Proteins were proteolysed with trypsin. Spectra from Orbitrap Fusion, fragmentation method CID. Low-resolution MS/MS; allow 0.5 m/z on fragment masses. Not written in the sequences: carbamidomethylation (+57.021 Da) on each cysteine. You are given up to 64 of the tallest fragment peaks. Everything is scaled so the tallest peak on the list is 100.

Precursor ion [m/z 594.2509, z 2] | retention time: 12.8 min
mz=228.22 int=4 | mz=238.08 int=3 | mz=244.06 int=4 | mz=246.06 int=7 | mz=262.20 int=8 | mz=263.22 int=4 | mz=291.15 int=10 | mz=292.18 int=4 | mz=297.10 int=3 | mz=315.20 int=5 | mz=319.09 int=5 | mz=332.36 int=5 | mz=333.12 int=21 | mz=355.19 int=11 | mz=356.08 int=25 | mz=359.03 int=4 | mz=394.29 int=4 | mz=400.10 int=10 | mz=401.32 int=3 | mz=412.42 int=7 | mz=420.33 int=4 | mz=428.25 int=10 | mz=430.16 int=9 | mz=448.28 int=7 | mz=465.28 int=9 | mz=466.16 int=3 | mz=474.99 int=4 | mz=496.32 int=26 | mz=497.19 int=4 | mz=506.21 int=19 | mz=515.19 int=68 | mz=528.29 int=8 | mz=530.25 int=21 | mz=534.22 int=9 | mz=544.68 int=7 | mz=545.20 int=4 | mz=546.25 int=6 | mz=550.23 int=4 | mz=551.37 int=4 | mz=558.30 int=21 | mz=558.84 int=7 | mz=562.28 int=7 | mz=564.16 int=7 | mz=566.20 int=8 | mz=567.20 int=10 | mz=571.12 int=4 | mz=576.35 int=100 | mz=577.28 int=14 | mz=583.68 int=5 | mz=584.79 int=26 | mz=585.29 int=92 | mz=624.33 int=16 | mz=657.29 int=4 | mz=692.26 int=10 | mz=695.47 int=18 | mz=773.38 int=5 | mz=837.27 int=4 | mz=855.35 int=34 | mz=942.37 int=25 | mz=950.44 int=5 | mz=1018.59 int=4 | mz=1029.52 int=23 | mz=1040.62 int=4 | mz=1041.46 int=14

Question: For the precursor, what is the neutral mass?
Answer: Multiplying (m/z − 1.00728) by 2 gives a neutral mass of 1186.487 Da.

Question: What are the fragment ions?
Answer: {"b3-H2O": 228.22, "b3": 246.06, "b4 or y3": 333.12, "y7++": 428.25, "y4": 496.32, "y4 isotope": 497.19, "y9-H2O++": 506.21, "y9++": 515.19, "b6-H2O": 546.25, "b6": 564.16, "prec-H2O++": 585.29, "y5": 624.33, "b7": 692.26, "y6": 695.47, "y7": 855.35, "y8": 942.37, "y9": 1029.52, "b10": 1041.46}

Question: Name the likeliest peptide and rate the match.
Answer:
#1 SASSCAQYGEK | 99%

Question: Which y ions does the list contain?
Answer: y4, y5, y6, y7, y8 and y9.

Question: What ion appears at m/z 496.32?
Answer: m/z 496.32 is due to y4, that is, the last 4 residues (YGEK), charge 1+.

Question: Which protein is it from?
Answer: Calcineurin-like phosphoesterase domain-containing protein (AB1Y20_004849, A0AB34IYN6), residues 417 to 427.